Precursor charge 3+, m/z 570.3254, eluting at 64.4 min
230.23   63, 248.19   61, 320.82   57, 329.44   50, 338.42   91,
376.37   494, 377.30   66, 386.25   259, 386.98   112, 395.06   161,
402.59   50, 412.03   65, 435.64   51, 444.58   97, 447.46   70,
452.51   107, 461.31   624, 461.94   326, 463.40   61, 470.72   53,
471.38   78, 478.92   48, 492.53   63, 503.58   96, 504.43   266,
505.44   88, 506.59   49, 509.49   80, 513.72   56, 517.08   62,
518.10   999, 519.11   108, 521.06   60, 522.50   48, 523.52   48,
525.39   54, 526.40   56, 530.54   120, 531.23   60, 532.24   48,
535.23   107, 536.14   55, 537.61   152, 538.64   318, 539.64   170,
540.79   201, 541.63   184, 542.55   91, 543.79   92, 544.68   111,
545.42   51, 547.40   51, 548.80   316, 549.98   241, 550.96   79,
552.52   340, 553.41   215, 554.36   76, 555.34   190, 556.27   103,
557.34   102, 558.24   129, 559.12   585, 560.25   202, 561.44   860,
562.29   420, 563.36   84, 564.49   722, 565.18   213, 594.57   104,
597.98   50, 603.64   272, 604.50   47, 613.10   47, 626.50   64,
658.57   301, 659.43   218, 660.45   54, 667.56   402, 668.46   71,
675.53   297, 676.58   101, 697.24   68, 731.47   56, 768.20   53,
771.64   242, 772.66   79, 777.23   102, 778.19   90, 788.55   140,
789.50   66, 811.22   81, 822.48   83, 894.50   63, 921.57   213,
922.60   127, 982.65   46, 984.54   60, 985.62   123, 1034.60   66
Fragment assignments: 376.37 y1; 504.43 y2; 561.44 y3; 675.53 y4; 338.42 y4^2; 788.55 y5; 395.06 y5^2; 444.58 y6^2; 822.48 b5; 921.57 b6; 461.31 b6^2; 1034.60 b7; 518.10 b7^2; 603.64 b9^2; 667.56 b10^2; 452.51 b6-H2O^2; 594.57 b9-H2O^2; 658.57 b10-H2O^2; 564.49 precursor-H2O^3; 377.30 y1 isotope; 505.44 y2 isotope; 562.29 y3 isotope; 789.50 y5 isotope; 922.60 b6 isotope
Hits:
1. K(+229.16)GDEYVINGQK(+229.16), probability 0.85
2. (+229.16)-KGDEYVINGQK(+229.16), probability 0.05
Modifications: a TMT 6/10/11-plex tag on K1 and a TMT 6/10/11-plex tag on K11
Elemental formula: C70[13C]8H127N17[15N]2O23
Theoretical neutral mass: 1707.9561 Da
Error: -1.0 ppm
Backbone bonds with an ion: 6 of 10
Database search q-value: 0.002
Organism: Mus musculus
Residues the ladder does not order: K1-Y5

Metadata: Sample species: Mus musculus. Digestion protease: trypsin. The method of fragmentation was CID. Low-resolution MS/MS; allow 0.5 m/z on fragment masses.